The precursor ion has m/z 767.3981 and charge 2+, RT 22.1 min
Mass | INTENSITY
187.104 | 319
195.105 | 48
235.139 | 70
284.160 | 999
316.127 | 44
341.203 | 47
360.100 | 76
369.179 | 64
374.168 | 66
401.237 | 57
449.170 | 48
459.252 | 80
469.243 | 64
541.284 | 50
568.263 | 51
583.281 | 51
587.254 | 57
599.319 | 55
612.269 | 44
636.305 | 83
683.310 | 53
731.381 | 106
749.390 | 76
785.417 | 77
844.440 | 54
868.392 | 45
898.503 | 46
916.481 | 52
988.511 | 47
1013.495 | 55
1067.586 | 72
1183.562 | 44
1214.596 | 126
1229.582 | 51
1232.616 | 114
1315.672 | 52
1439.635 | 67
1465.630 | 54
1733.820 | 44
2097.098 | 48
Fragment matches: 187.104: y2 | 284.160: y3 | 785.417: y8 | 898.503: y9 | 636.305: b6 | 749.390: b7 | 583.281: y6-18 | 731.381: b7-18 | 844.440: b8-18 | 916.481: b9-17 | 1232.616: b12-18 | 235.139: a2 | 374.168: int. TTNG
Potential peptides: {"YVTTNGIIATSEPPA": "fairly confident, 90%"}
PTMs: none; Monoisotopic mass: 1532.7722 Da; Error: +6.1 ppm; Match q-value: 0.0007; Organism: Homo sapiens

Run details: organism=Homo sapiens. The sample: run type: fraction series; strain: IHW09031; material: HLA-homozygous B lymphoblastoid cells; medium: RPMI with 15% fetal bovine serum and sodium pyruvate; extract: HLA-DQ-bound peptides (SPVL3 antibody affinity eluate); fraction: RP-HPLC fraction 20. The peptides under study were measured in the absence of a protease digestion step. Spectra were acquired on TripleTOF 5600.